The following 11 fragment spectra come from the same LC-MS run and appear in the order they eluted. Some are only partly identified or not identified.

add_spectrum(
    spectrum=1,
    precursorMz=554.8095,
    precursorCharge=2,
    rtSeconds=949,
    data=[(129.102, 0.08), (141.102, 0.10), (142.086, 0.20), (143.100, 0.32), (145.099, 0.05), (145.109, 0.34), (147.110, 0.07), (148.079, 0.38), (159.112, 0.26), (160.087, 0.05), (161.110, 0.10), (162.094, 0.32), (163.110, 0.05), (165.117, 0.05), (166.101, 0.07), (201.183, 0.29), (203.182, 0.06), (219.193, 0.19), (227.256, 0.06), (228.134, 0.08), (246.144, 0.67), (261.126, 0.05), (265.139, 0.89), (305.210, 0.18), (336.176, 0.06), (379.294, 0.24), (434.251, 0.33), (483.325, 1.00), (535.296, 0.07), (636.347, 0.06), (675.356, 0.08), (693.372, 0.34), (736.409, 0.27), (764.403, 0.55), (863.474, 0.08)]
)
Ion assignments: none made
Leading candidate: no peptide assigned

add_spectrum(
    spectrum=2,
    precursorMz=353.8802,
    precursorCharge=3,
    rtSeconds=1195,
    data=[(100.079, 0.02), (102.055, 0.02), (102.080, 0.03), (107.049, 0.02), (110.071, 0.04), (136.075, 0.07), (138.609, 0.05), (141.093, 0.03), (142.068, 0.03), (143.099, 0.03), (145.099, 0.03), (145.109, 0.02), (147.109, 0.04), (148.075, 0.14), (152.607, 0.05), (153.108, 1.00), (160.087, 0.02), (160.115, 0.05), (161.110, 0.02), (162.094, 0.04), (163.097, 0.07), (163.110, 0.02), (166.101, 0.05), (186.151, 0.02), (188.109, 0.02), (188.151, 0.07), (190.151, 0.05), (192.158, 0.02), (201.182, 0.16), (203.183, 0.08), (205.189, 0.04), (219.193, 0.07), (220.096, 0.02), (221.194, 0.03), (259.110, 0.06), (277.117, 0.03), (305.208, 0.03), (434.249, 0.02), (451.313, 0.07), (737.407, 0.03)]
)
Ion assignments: none made
Leading candidate: no reliable match

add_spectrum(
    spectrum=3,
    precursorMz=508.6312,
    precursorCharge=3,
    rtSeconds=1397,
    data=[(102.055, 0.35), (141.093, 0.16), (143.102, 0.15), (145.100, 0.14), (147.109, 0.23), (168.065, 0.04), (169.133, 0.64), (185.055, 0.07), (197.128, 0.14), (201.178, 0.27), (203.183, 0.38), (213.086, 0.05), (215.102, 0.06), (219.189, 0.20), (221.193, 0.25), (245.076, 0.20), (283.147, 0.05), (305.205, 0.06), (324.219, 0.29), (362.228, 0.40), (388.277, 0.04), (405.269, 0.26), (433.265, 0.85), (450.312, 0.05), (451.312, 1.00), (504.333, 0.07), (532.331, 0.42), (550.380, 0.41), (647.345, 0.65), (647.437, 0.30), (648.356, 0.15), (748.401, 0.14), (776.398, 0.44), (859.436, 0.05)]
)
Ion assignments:
- y1, 451.31
- y2, 550.38
- y3^2, 324.22
- b1, 362.23
- b2, 433.27
- b3, 532.33
- b5, 776.40
- b6-18, 859.44
- a2, 405.27
- a3, 504.33
- a5, 748.40
- int VD, 215.10
- immonium E, 102.06
Leading candidate: [+304.2054]-GAVDETPVK[+304.2054]
Probability: 95%
Theoretical neutral mass: 1522.8816 Da | Mass error: -6.5 ppm | Intensity explained: 53%

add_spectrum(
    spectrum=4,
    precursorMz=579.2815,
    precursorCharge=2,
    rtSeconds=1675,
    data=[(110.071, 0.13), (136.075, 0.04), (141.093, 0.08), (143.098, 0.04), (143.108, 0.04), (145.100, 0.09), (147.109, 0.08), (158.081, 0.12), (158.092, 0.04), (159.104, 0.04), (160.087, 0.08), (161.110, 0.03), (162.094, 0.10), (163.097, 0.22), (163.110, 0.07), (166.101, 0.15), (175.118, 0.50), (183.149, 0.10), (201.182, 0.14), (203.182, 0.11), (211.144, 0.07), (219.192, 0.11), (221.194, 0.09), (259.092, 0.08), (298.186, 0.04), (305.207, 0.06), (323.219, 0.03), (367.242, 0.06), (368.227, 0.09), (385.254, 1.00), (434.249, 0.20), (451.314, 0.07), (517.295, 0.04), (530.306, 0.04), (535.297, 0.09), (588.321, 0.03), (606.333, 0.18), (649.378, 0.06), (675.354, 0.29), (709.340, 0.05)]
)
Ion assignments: none made
Leading candidate: none found

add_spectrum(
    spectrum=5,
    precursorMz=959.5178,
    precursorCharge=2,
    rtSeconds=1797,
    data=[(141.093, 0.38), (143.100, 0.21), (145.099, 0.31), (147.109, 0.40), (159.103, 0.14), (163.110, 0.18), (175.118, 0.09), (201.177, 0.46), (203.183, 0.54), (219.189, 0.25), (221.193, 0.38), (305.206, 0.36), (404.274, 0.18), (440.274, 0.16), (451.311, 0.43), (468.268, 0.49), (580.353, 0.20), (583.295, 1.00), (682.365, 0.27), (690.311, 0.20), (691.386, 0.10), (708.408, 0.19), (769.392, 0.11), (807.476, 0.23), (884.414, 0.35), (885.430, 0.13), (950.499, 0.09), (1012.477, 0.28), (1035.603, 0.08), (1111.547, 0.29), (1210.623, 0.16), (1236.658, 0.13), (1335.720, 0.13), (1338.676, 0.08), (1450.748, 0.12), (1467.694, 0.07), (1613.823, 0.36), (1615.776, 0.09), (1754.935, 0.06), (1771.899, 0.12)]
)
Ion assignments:
- y1, 451.31
- y2, 580.35
- y3, 708.41
- y4, 807.48
- y8, 1236.66
- y9, 1335.72
- y10, 1450.75
- b1, 468.27
- b2, 583.30
- b3, 682.37
- b4, 769.39
- b5, 884.41
- b6, 1012.48
- b7, 1111.55
- b8, 1210.62
- b9, 1338.68
- b10, 1467.69
- y3-17, 691.39
- a1, 440.27
- precursor-18^2, 950.50
- tag ion, 305.21
Leading candidate: [+304.2054]-YDVSDQVVQEK[+304.2054]
Probability: 99%
Theoretical neutral mass: 1917.0305 Da | Mass error: -4.9 ppm | Intensity explained: 54%

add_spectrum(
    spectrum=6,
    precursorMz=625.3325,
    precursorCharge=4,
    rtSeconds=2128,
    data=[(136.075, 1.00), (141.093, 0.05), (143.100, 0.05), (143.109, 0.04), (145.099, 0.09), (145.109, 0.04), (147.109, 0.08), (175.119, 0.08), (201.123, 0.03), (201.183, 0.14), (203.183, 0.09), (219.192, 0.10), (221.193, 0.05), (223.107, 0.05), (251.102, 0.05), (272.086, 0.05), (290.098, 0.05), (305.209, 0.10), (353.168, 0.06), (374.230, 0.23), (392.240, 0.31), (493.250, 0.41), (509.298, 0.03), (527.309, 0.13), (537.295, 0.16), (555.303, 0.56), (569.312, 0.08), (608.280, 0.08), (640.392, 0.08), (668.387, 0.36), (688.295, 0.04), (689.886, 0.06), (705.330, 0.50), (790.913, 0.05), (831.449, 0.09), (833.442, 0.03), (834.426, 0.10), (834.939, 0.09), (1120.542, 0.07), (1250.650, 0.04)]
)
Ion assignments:
- y1, 175.12
- y4, 493.25
- y5, 608.28
- y6, 705.33
- y6^2, 353.17
- y7^2, 569.31
- y9^2, 689.89
- y11^2, 790.91
- y12^2, 834.43
- b1, 392.24
- b2, 555.30
- b3, 668.39
- b4, 831.45
- b7, 1120.54
- y6-17, 688.30
- b2-18, 537.30
- a2, 527.31
- a3, 640.39
- precursor^3, 833.44
- int YS-28, 223.11
- int YS, 251.10
- int SSD-18, 272.09
- int SSD, 290.10
- immonium Y, 136.08
- tag ion, 305.21
Leading candidate: [+304.2054]-SYIYSSDLQK[+304.2054]PDGNFR
Probability: 99%
Theoretical neutral mass: 2497.3063 Da | Mass error: -2.1 ppm | Intensity explained: 80%

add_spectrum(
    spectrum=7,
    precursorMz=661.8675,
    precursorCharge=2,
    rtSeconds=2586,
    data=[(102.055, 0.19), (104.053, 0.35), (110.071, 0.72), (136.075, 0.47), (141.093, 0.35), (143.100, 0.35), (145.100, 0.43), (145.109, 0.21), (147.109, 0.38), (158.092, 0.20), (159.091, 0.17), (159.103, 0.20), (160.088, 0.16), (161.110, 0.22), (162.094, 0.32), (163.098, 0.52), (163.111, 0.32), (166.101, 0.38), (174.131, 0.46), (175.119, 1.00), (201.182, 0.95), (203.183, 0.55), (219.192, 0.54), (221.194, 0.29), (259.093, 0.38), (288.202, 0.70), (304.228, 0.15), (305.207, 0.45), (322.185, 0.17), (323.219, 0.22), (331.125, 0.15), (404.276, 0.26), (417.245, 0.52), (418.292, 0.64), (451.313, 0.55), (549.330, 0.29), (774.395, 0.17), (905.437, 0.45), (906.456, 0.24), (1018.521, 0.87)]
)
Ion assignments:
- y1, 175.12
- y2, 288.20
- y3, 417.25
- y6, 774.40
- y7, 905.44
- b1, 418.29
- b2, 549.33
- y1-17, 158.09
- immonium E, 102.06
- immonium M, 104.05
Leading candidate: [+304.2054]-LMIEDELR
Probability: 75%

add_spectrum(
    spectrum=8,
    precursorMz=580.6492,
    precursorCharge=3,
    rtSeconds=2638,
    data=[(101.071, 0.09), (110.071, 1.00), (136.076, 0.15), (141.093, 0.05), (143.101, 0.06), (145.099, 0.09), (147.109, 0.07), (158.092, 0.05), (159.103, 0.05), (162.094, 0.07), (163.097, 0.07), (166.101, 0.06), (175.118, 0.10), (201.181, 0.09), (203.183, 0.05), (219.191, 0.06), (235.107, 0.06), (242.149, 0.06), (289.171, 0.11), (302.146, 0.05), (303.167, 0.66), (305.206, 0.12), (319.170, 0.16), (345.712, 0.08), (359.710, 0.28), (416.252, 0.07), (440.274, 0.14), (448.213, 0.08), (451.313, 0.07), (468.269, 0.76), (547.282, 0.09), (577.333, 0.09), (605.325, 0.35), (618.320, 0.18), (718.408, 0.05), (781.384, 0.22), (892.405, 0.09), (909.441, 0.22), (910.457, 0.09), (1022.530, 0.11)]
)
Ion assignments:
- y1, 175.12
- y3, 319.17
- y4, 448.21
- y5, 547.28
- y6, 618.32
- y7, 781.38
- y8, 909.44
- y9, 1022.53
- b1, 468.27
- b2, 605.33
- b2^2, 303.17
- b3, 718.41
- b3^2, 359.71
- b4^2, 416.25
- y1-17, 158.09
- y3-17, 302.15
- y8-17, 892.41
- a1, 440.27
- a2, 577.33
- int YA, 235.11
- int LQ, 242.15
- immonium Q, 101.07
- immonium H, 110.07
- immonium Y, 136.08
Leading candidate: [+304.2054]-YHLLQYAVEGSR
Probability: 99%
Theoretical neutral mass: 1738.9309 Da | Mass error: -3.0 ppm | Intensity explained: 81%

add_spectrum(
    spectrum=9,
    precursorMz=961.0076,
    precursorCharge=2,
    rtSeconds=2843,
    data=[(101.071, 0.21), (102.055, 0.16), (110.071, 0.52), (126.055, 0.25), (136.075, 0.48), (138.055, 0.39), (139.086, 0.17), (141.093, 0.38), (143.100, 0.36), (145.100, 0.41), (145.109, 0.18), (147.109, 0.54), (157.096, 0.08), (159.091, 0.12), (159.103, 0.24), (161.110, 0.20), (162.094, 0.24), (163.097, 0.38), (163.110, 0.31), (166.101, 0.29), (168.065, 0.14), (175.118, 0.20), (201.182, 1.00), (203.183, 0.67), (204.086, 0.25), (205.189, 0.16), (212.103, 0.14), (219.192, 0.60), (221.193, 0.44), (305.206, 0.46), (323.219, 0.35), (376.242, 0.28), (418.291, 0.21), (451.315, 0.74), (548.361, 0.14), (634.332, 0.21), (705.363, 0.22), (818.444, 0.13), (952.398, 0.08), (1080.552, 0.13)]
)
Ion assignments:
- y1, 451.32
- b1, 376.24
- b3, 634.33
- b4, 705.36
- b5, 818.44
- b7, 1080.55
- immonium Q, 101.07
- immonium E, 102.06
Leading candidate: [+304.2054]-AEEALFDFDQK[+304.2054]
Probability: 90%
Theoretical neutral mass: 1920.0090 Da | Mass error: -4.4 ppm | Intensity explained: 17%

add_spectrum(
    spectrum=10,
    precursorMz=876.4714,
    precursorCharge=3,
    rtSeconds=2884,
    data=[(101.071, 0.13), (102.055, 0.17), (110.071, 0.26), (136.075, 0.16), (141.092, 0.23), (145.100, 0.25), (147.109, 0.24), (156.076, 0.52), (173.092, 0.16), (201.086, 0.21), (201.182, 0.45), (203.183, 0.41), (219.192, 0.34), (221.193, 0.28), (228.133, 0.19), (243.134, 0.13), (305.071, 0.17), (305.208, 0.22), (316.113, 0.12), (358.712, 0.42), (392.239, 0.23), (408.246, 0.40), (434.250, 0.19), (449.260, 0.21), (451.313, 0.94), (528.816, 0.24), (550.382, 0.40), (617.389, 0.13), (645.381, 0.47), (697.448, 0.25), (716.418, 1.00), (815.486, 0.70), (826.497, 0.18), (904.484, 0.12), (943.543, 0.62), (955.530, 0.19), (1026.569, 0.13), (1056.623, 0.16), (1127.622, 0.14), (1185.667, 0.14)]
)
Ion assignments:
- y1, 451.31
- y2, 550.38
- y3, 697.45
- y4, 826.50
- y5, 955.53
- y6, 1026.57
- y7, 1127.62
- b1, 392.24
- b2, 449.26
- b4, 645.38
- b5, 716.42
- b6, 815.49
- b7, 943.54
- b8, 1056.62
- b9, 1185.67
- a4, 617.39
- int TA, 173.09
- int AE, 201.09
- int VQ, 228.13
- int EDA, 316.11
- immonium Q, 101.07
- immonium E, 102.06
- tag ion, 305.21
Leading candidate: [+304.2054]-SGPVAVQLEDAETAEEFVK[+304.2054]
Probability: 99%
Theoretical neutral mass: 2626.3951 Da | Mass error: -1.1 ppm | Intensity explained: 60% | Protein: Protein disulfide-isomerase (pdi-2, A0A0V1IVF8)

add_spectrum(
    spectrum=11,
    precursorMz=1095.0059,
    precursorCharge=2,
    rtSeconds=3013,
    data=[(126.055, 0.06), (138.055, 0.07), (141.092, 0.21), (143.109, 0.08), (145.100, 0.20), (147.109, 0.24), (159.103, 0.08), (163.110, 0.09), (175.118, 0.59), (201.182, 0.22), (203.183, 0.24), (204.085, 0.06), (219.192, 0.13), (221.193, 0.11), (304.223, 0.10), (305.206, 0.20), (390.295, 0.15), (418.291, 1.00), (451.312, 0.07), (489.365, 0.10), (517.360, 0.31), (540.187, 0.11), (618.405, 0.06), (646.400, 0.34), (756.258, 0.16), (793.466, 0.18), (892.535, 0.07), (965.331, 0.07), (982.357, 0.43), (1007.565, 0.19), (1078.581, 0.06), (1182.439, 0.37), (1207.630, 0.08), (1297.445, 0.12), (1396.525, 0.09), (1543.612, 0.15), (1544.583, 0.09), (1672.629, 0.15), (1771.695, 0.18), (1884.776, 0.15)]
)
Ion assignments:
- y1, 175.12
- y4, 540.19
- y6, 756.26
- y8, 982.36
- y10, 1182.44
- y11, 1297.45
- y12, 1396.53
- y13, 1543.61
- y14, 1672.63
- y15, 1771.70
- b1, 418.29
- b2, 517.36
- b3, 646.40
- b4, 793.47
- b5, 892.54
- b6, 1007.57
- b7, 1078.58
- b8, 1207.63
- y8-17, 965.33
- a1, 390.30
- a2, 489.37
- a3, 618.41
Leading candidate: [+304.2054]-LVEFVDAEPESETC[+45.9877]DR
Probability: 99%
Theoretical neutral mass: 2187.9971 Da | Mass error: +0.1 ppm | Intensity explained: 67%

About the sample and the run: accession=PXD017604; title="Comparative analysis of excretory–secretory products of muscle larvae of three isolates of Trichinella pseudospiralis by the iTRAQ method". The material is from Trichinella pseudospiralis. ES proteins digested enzymatically, labelled with iTRAQ (113/117 USA, 114/118 AUS, 115/119 RUS), pooled and fractionated; LC-MS/MS on Q Exactive. The sample: material: excretory-secretory products of muscle larvae; time: muscle larva stage; isolates mixed: USA, Australia, Russia (2 channels each). The protease used was trypsin. For these measurements the instrument was Q Exactive.